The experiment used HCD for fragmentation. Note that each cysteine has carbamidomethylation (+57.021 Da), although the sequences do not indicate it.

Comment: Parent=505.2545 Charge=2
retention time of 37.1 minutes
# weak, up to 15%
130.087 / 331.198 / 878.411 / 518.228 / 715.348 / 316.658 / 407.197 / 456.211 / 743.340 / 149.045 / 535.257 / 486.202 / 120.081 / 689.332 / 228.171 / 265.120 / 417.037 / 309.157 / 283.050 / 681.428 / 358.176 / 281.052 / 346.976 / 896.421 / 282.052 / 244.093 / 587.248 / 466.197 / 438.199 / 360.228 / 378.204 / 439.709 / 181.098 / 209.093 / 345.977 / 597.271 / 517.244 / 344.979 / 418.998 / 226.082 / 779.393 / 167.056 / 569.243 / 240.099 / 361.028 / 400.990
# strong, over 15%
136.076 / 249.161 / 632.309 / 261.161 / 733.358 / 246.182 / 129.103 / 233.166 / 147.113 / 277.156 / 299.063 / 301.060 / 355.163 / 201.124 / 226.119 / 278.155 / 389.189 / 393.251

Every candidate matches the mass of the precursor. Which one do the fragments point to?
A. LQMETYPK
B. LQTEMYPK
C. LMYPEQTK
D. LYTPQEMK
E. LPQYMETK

Answer: D
b and y ions that find a matching peak: 2 for A, 2 for B, 2 for C, 10 for D and 2 for E.

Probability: 99%
Peak identities:
  129.10 y1-H2O
  130.09 y1-NH3
  136.08 immonium Y
  147.11 y1
  226.12 PQ internal
  249.16 a2
  265.12 YT internal
  277.16 b2
  278.16 y2
  316.66 y5(2+)
  355.16 PQE internal
  358.18 y6-H2O(2+)
  378.20 b3
  389.19 y3-H2O
  407.20 y3
  439.71 y7-H2O(2+)
  456.21 TPQE internal
  486.20 PQEM internal
  517.24 y4-H2O
  518.23 y4-NH3
  535.26 y4
  632.31 y5
  715.35 y6-H2O
  733.36 y6
  878.41 y7-H2O
  896.42 y7